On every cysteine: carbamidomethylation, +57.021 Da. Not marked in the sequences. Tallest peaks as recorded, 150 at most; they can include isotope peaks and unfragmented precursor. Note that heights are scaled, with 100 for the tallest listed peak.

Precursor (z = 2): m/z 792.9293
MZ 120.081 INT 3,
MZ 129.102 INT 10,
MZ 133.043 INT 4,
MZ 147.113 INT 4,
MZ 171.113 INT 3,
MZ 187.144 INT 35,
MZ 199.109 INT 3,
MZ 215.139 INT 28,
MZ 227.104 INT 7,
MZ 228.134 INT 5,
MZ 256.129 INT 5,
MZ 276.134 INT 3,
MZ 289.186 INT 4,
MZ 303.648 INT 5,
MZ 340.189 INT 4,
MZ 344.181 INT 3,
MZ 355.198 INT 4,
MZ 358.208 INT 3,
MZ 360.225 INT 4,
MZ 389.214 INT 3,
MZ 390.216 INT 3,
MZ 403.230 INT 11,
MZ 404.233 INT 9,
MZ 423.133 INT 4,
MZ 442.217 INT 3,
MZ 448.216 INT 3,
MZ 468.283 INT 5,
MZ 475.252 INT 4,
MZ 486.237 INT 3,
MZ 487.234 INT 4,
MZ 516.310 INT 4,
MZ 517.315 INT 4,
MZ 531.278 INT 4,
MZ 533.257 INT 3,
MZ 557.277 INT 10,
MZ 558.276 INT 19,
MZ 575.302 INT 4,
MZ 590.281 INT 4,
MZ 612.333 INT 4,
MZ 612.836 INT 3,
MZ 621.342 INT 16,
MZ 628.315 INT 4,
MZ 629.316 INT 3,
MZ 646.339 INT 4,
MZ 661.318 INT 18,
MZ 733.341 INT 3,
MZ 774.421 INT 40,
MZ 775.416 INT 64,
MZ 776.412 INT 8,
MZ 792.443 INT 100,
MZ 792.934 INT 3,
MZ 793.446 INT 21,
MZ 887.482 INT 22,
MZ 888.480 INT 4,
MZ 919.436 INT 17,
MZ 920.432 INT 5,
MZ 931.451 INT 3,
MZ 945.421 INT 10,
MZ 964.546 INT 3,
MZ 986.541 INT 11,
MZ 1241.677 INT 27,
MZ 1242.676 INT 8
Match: TLEPGTVLLADDGGVK
Certainty: very strong
Formula: C69H117N17O25; Error: +2.1 ppm; Bonds covered: 9 of 15; Species: Amycolatopsis mediterranei; Precursor neutral mass: 1583.844 Da; Order not shown by the fragments: T1-L2, P4-T6, G13-V15
What each peak is: y1-H2O = 129.102 | y1 = 147.113 | a2 = 187.144 | b2 = 215.139 | internal-PGT = 256.129 | internal-LEP = 340.189 | b3 = 344.181 | internal-PGTV = 355.198 | y4 = 360.225 | internal-PGTVL = 468.283 | y5 = 475.252 | y6 = 590.281 | y13-H2O++ = 612.333 | y13-H2O++ iso1 = 612.836 | y13++ = 621.342 | y7 = 661.318 | p++ = 792.934 | y9 = 887.482 | y9 iso1 = 888.480 | y10 = 986.541 | y13 = 1241.677 | y13 iso1 = 1242.676

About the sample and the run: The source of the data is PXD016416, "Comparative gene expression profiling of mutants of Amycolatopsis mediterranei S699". The sample is from Amycolatopsis mediterranei S699. Sample conditions: material: cells. The proteins underwent trypsin digestion. Mass spectrometer used: Q Exactive.